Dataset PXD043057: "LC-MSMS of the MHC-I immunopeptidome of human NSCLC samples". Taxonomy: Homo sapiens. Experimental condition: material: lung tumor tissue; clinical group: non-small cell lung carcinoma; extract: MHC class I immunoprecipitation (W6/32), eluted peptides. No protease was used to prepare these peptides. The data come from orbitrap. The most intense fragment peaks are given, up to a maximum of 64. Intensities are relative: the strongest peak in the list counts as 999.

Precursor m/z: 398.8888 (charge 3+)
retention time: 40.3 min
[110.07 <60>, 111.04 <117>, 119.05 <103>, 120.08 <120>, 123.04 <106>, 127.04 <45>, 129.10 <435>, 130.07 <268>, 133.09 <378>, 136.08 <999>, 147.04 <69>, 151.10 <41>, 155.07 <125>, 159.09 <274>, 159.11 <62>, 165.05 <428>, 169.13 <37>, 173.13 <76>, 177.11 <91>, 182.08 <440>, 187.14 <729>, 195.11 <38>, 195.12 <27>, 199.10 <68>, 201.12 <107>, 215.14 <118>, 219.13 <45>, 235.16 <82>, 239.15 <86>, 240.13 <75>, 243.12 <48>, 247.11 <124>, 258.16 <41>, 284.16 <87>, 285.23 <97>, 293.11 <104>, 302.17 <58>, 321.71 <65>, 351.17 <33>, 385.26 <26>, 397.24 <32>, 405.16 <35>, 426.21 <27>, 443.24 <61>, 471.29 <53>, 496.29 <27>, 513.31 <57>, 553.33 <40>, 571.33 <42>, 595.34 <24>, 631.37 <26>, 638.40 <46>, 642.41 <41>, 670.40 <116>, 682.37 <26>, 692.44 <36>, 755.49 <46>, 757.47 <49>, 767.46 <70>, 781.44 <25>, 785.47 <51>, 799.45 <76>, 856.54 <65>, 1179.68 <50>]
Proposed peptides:
1. TLKQKWVEY | 95%
Mods: none | Share of listed intensity explained: 40% | Backbone bonds with an ion: 4 of 8 | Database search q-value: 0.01 | Protein's organism: Homo sapiens | Measured neutral mass: 1193.645 Da | Order not shown by the fragments: T1-L2, K3-Q4, K5-W6, V7-E8
Matched peaks:
[110.07 <60> [?], 111.04 <117> [?], 119.05 <103> [?], 120.08 <120> [?], 123.04 <106> [?], 127.04 <45> [?], 129.10 <435> [?], 130.07 <268> [?], 133.09 <378> [?], 136.08 <999> [imm Y], 147.04 <69> [?], 151.10 <41> [?], 155.07 <125> [?], 159.09 <274> [imm W], 159.11 <62> [?], 165.05 <428> [?], 169.13 <37> [?], 173.13 <76> [?], 177.11 <91> [?], 182.08 <440> [y1], 187.14 <729> [a2], 195.11 <38> [?], 195.12 <27> [?], 199.10 <68> [?], 201.12 <107> [?], 215.14 <118> [b2], 219.13 <45> [?], 235.16 <82> [?], 239.15 <86> [?], 240.13 <75> [?], 243.12 <48> [?], 247.11 <124> [?], 258.16 <41> [?], 284.16 <87> [?], 285.23 <97> [?], 293.11 <104> [y2-H2O], 302.17 <58> [?], 321.71 <65> [?], 351.17 <33> [?], 385.26 <26> [KQK internal], 397.24 <32> [?], 405.16 <35> [?], 426.21 <27> [?], 443.24 <61> [QKW internal], 471.29 <53> [b4], 496.29 <27> [?], 513.31 <57> [?], 553.33 <40> [?], 571.33 <42> [KQKW internal], 595.34 <24> [?], 631.37 <26> [?], 638.40 <46> [?], 642.41 <41> [?], 670.40 <116> [?], 682.37 <26> [?], 692.44 <36> [?], 755.49 <46> [?], 757.47 <49> [a6], 767.46 <70> [b6-H2O], 781.44 <25> [?], 785.47 <51> [b6], 799.45 <76> [?], 856.54 <65> [?], 1179.68 <50> [?]]